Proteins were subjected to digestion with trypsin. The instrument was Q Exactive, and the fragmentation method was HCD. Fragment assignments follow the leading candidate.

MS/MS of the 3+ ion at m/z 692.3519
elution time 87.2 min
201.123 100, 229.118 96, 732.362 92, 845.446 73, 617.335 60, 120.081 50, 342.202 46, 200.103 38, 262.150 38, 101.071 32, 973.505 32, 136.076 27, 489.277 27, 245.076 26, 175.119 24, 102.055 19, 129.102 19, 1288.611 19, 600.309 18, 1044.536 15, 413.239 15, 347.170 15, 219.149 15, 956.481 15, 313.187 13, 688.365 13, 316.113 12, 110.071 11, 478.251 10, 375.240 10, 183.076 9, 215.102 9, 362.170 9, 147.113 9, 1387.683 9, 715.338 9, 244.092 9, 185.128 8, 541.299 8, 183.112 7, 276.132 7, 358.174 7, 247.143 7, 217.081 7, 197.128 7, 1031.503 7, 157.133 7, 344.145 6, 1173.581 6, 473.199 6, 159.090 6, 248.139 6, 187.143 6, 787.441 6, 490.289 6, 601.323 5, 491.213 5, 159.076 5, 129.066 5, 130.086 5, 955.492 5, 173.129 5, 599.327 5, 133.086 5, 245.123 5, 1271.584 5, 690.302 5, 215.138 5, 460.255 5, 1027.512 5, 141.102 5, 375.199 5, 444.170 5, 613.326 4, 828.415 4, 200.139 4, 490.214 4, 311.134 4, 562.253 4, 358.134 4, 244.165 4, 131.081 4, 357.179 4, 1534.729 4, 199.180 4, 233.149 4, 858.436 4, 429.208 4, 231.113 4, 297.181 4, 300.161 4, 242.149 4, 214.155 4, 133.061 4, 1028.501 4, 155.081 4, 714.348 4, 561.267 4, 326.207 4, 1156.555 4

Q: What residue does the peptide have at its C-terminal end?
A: Arginine (R).

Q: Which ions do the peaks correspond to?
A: 175.119 is y1 +R, 262.150 is y2 +S, 489.277 is y4 +NI, 617.335 is y5 +Q, 732.362 is y6 +D, 845.446 is y7 +L, 973.505 is y8 +Q, 1044.536 is y9 +A, 1173.581 is y10 +E, 1288.611 is y11 +D, 1387.683 is y12 +V, 229.118 is b2 +DL, 342.202 is b3 +L, 413.239 is b4 +A, 541.299 is b5 +Q, 688.365 is b6 +F, 787.441 is b7 +V, 1031.503 is b9 +DE, 245.123 is y2-NH3, 599.327 is y5-H2O, 600.309 is y5-NH3, 714.348 is y6-H2O, 715.338 is y6-NH3, 358.174 is y6-NH3²⁺, 828.415 is y7-NH3, 955.492 is y8-H2O, 956.481 is y8-NH3, 478.251 is y8-H2O²⁺, 1027.512 is y9-NH3, 1156.555 is y10-NH3, 1271.584 is y11-NH3, 201.123 is a2, 157.133 is internal LA-CO, 185.128 is internal LA, 200.103 is internal AQ, 214.155 is internal QL-CO, 215.102 is internal VD, 217.081 is internal DE-CO, 219.149 is internal FV-CO, 242.149 is internal QL, 244.092 is internal DQ, 245.076 is internal DE, 247.143 is internal FV, 248.139 is internal QF-CO, 276.132 is internal QF, 313.187 is internal LAQ, 316.113 is internal DEA, 344.145 is internal VDE, 347.170 is internal AQF, 357.179 is internal QLD, 358.134 is internal DQN, 362.170 is internal FVD, 375.199 is internal QFV, 444.170 is internal DEAQ, 460.255 is internal LAQF, 491.213 is internal FVDE, 101.071 is imm Q, 102.055 is imm E, 120.081 is imm F

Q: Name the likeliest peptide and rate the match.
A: DLLAQFVDEAQLDQNISR [99%]

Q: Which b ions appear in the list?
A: b2, b3, b4, b5, b6, b7 and b9.

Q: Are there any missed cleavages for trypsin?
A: There are none.